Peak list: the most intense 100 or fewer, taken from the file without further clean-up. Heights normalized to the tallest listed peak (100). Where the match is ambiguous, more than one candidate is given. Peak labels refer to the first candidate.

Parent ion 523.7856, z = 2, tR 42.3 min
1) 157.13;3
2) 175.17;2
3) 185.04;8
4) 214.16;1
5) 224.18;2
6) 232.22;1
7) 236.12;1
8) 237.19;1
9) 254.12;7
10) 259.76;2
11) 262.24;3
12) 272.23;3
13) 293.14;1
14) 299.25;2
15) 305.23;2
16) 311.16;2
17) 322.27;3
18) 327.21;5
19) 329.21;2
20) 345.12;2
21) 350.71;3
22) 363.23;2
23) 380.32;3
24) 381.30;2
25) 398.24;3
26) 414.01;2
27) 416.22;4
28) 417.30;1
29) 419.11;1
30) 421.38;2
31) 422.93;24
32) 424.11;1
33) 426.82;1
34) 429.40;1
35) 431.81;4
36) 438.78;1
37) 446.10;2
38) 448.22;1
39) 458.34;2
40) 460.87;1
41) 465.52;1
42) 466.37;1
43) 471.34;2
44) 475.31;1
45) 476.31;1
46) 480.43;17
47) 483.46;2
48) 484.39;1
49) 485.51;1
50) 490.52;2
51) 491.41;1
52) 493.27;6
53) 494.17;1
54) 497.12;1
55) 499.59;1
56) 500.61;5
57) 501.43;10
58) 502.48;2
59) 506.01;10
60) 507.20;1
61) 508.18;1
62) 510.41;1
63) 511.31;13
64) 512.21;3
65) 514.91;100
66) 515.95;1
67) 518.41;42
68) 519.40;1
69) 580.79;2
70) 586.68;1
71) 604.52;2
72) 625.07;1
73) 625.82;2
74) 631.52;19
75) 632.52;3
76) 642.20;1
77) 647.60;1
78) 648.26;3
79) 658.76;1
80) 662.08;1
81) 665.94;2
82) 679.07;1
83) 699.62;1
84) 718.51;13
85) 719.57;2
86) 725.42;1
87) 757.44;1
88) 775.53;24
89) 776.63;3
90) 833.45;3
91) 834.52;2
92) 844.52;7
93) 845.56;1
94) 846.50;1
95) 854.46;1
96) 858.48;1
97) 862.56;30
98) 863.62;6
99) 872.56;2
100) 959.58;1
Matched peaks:
y1	175.17
b2	185.04
b3-H2O	254.12
b3	272.23
b4-H2O	311.16
y2	322.27
b5-H2O	398.24
b5	416.22
b5 isotope	417.30
y8-H2O^2+	422.93
y8^2+	431.81
y9^2+	480.43
y4-NH3 or a6	501.43
b6-H2O	511.31
b6-H2O isotope	512.21
p-H2O^2+	514.91
y4	518.41
y4 isotope	519.40
y5	631.52
y5 isotope	632.52
y6	718.51
y6 isotope	719.57
y7	775.53
y7 isotope	776.63
y8	862.56
y8 isotope	863.62
Peptide: SPSGSLPVFR 0.99
PTMs: none; Formula: C47H75N13O14; Calculated monoisotopic mass: 1045.5556 Da; Precursor error: +1.0 ppm; Matched intensity: 72%; Bonds covered: 8 of 9; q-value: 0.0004; Taxon: Magallana gigas; Measured neutral mass: 1045.557 Da; Residues the ladder does not order: P7-V8

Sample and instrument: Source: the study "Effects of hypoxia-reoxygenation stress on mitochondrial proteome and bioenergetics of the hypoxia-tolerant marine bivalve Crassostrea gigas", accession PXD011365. This one is from Magallana gigas. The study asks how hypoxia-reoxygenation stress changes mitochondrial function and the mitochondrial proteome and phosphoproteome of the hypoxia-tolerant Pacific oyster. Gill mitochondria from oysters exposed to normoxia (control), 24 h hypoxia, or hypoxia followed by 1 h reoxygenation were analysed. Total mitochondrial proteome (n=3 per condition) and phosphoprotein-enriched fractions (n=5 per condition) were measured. Sample details: material: gill mitochondria. The digestion used trypsin. Fragmentation was carried out by CID. Fragment tolerance: 0.5 m/z.